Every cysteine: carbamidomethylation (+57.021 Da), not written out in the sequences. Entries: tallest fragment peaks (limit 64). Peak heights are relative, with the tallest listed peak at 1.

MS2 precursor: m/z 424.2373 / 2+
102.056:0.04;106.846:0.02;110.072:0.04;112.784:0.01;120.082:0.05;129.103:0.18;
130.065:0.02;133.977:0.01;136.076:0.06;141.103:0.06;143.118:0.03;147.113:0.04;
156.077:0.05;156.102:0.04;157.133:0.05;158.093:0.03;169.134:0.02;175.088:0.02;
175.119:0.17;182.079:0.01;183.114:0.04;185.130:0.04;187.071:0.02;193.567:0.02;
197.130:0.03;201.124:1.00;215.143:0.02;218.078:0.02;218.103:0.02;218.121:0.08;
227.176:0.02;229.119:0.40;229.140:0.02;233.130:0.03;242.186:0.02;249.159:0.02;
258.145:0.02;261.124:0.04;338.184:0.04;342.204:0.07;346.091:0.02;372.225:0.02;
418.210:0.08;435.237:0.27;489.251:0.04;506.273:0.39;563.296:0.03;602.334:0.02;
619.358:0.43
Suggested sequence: DLLAPYR
Match confidence: almost certain
Other possibilities: none
Molecular formula: C39H62N10O11
Precursor mass error: +0.1 ppm
Cleavages seen: 5 of 6
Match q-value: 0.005
Observed mass: 846.460 Da
Residues the ladder does not order: D1-L2
Ion assignments: 175.119 = y(1), 338.184 = y(2), 435.237 = y(3), 506.273 = y(4), 619.358 = y(5), 229.119 = b(2), 342.204 = b(3), 158.093 = y(1)-NH3, 418.210 = y(3)-NH3, 489.251 = y(4)-NH3, 602.334 = y(5)-NH3, 201.124 = a(2), 157.133 = int(LA-CO), 185.130 = int(LA), 227.176 = int(LL), 233.130 = int(PY-CO), 261.124 = int(PY), 136.076 = Imm-Y

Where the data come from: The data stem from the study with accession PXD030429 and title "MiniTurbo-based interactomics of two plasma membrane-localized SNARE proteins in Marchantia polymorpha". Species of origin: Marchantia polymorpha. Digested with trypsin. How were the spectra acquired? On Q Exactive, using HCD.